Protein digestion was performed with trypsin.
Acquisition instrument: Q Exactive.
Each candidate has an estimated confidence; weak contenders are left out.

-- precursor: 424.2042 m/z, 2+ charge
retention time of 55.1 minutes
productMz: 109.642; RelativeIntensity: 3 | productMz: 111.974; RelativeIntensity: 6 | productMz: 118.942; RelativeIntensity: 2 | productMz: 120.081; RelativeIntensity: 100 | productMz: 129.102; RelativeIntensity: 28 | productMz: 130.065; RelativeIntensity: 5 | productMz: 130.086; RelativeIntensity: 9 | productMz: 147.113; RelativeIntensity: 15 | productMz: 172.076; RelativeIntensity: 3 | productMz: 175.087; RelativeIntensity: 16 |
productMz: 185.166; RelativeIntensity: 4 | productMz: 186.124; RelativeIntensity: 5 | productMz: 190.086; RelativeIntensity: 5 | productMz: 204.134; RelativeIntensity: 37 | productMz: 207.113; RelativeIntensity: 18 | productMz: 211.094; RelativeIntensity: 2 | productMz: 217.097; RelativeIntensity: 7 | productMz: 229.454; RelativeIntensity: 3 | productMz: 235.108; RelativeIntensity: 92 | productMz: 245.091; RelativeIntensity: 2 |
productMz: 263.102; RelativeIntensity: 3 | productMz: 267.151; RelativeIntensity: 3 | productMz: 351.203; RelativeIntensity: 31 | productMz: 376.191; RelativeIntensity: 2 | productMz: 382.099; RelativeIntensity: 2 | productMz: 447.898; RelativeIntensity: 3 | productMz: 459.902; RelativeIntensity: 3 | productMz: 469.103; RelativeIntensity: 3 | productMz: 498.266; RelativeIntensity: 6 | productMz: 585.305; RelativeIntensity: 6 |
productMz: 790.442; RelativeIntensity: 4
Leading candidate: DFSFFGK
How sure: firm, 99%
PTMs: none
Molecular formula: C42H54N8O11
Theoretical neutral mass: 846.3912 Da
Mass error: +3.1 ppm
Matched intensity: 78%
Bond coverage: 5 of 6
Protein: Metal dependent phosphohydrolase (TPE_0328, S6A7X1)
Measured neutral mass: 846.394 Da
Order not shown by the fragments: D1-F2
Matched peaks: 120.081 is imm(F), 129.102 is y1-H2O+, 130.086 is y1-NH3+, 147.113 is y1+, 186.124 is y2-H2O+, 204.134 is y2+, 235.108 is a2+, 245.091 is b2-H2O+, 263.102 is b2+, 351.203 is y3+, 498.266 is y4+, 585.305 is y5+